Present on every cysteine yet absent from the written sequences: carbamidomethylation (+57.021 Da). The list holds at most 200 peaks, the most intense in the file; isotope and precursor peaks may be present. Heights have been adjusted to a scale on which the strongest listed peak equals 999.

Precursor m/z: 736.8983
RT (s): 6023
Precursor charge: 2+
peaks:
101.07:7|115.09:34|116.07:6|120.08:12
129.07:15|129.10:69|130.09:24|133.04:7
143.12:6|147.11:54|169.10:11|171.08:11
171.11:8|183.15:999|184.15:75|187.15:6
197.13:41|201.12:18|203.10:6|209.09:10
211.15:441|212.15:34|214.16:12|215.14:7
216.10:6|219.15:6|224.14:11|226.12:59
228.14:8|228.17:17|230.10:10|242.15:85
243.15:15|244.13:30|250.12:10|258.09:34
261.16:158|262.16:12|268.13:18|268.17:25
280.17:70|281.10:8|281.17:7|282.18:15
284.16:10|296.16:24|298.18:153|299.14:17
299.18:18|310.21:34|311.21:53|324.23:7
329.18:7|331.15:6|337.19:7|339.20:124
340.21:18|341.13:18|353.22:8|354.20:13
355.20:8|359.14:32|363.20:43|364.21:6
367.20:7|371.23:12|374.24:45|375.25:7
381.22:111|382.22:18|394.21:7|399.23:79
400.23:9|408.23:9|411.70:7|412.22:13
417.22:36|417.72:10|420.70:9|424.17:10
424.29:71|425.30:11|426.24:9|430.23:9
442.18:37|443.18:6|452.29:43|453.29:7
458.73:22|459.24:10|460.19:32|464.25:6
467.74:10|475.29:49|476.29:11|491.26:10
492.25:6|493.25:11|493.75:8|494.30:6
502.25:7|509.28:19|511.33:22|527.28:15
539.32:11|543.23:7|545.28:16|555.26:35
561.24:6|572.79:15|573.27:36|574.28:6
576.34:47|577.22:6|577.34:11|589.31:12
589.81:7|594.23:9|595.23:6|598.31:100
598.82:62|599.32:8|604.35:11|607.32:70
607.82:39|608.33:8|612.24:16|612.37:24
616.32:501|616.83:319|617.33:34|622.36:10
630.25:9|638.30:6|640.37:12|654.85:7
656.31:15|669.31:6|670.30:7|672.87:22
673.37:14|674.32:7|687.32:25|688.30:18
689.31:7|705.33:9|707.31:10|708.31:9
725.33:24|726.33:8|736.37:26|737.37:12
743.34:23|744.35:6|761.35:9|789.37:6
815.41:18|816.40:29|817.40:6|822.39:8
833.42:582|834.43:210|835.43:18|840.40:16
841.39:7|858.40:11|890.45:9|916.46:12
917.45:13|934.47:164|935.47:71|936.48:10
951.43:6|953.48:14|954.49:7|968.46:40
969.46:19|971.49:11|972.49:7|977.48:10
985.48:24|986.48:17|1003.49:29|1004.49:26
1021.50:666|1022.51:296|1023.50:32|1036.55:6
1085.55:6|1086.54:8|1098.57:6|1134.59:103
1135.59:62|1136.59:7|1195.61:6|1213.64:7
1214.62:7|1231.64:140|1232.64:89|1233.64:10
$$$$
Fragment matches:
* 147.11 = y1
* 261.16 = y2
* 374.24 = y3
* 475.29 = y4
* 576.34 = y5
* 833.42 = y7
* 417.22 = y7^2+
* 934.47 = y8
* 467.74 = y8^2+
* 1021.50 = y9
* 1134.59 = y10
* 1231.64 = y11
* 616.32 = y11^2+
* 672.87 = y12^2+
* 129.07 = b2
* 242.15 = b3
* 339.20 = b4
* 452.29 = b5
* 539.32 = b6
* 640.37 = b7
* 129.10 = y1-H2O
* 130.09 = y1-NH3
* 243.15 = y2-H2O
* 244.13 = y2-NH3
* 815.41 = y7-H2O
* 816.40 = y7-NH3
* 916.46 = y8-H2O
* 458.73 = y8-H2O^2+
* 1003.49 = y9-H2O
* 502.25 = y9-H2O^2+
* 1213.64 = y11-H2O
* 1214.62 = y11-NH3
* 607.32 = y11-H2O^2+
* 224.14 = b3-H2O
* 622.36 = b7-H2O
* 101.07 = a2
* 214.16 = a3
* 311.21 = a4
* 424.29 = a5
* 511.33 = a6
* 612.37 = a7
* 143.12 = internal GL-CO
* 171.11 = internal GL
* 183.15 = internal LP-CO
* 187.15 = internal TI-CO
* 197.13 = internal TI-H2O
* 201.12 = internal IS
* 203.10 = internal TT
* 211.15 = internal LP
* 215.14 = internal TI
* 228.14 = internal IN
* 230.10 = internal PC-CO
* 258.09 = internal PC
* 268.17 = internal GLP
* 280.17 = internal PIS-H2O
* 298.18 = internal PIS
* 324.23 = internal LPI
* 329.18 = internal TIN
* 341.13 = internal TPC-H2O
* 359.14 = internal TPC
* 399.23 = internal PIST
* 430.23 = internal TTIN
* 460.19 = internal TPCT
* 573.27 = internal PCTTI
* 656.31 = internal PISTPC
* 687.32 = internal PCTTIN
* 133.04 = C(cam) immonium
* 184.15 = internal LP-CO isotope
* 212.15 = internal LP isotope
* 262.16 = y2 isotope
* 281.17 = internal PIS-H2O isotope
* 299.18 = internal PIS isotope
* 340.21 = b4 isotope
* 375.25 = y3 isotope
* 400.23 = internal PIST isotope
* 417.72 = y7^2+ isotope
* 425.30 = a5 isotope
* 453.29 = b5 isotope
* 459.24 = y8-H2O^2+ isotope
* 476.29 = y4 isotope
* 574.28 = internal PCTTI isotope
* 607.82 = y11-H2O^2+ isotope
* 608.33 = y11-H2O^2+ 2nd isotope
* 616.83 = y11^2+ isotope
* 617.33 = y11^2+ 2nd isotope
* 673.37 = y12^2+ isotope
* 817.40 = y7-NH3 isotope
* 834.43 = y7 isotope
* 835.43 = y7 2nd isotope
* 935.47 = y8 isotope
* 936.48 = y8 2nd isotope
* 1004.49 = y9-H2O isotope
* 1022.51 = y9 isotope
* 1023.50 = y9 2nd isotope
* 1135.59 = y10 isotope
* 1136.59 = y10 2nd isotope
* 1232.64 = y11 isotope
* 1233.64 = y11 2nd isotope
Peptide call: AGLPISTPCTTINK
Conf.: 99%
Modifications: only the fixed ones | Molecular formula: C63H109N17O21S | Calculated mass: 1471.7705 Da | Backbone bonds with an ion: 11 of 13 | Protein: Acetyl-CoA acetyltransferase, mitochondrial (ACAT1, P24752) | Position in protein: 111-124 | Organism: Homo sapiens | Measured neutral mass: 1471.782 Da | Residues whose order the peaks leave open: A1-G2, P8-C9

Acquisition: Sample: Homo sapiens. Sample details: method: Q Exactive, LC-MS/MS. Ion dissociation was performed by HCD.